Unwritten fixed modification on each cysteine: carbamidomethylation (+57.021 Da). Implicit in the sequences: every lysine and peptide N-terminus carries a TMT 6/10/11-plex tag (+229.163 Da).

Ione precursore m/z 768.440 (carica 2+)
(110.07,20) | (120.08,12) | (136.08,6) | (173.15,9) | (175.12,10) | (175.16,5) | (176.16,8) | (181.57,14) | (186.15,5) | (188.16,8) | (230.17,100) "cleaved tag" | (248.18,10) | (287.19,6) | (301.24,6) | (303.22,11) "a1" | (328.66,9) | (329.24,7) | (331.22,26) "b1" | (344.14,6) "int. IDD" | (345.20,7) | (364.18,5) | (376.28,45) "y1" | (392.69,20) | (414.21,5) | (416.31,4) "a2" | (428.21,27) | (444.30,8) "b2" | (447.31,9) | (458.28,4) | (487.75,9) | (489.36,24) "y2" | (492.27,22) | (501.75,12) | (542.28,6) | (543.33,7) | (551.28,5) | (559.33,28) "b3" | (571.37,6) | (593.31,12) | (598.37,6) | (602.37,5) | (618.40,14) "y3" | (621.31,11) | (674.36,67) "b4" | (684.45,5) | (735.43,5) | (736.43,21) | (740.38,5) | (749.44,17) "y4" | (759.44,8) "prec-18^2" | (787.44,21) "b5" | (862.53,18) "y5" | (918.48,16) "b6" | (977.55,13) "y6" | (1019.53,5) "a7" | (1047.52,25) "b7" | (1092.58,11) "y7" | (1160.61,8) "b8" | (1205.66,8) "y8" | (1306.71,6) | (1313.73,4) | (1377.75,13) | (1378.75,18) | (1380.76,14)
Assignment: TIDDIMELK (confidence 0.99)
Modified residues: only the fixed ones | Molecular formula: C62[13C]8H120N12[15N]2O21S | Calculated monoisotopic mass: 1534.8682 Da | Bond coverage: 8 of 8 | Precursor neutral mass: 1534.865 Da

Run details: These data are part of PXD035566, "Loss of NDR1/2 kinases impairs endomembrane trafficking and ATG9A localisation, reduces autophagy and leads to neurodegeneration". Derived from Mus musculus. The proteins were cleaved with trypsin. These are HCD spectra acquired on Orbitrap Eclipse.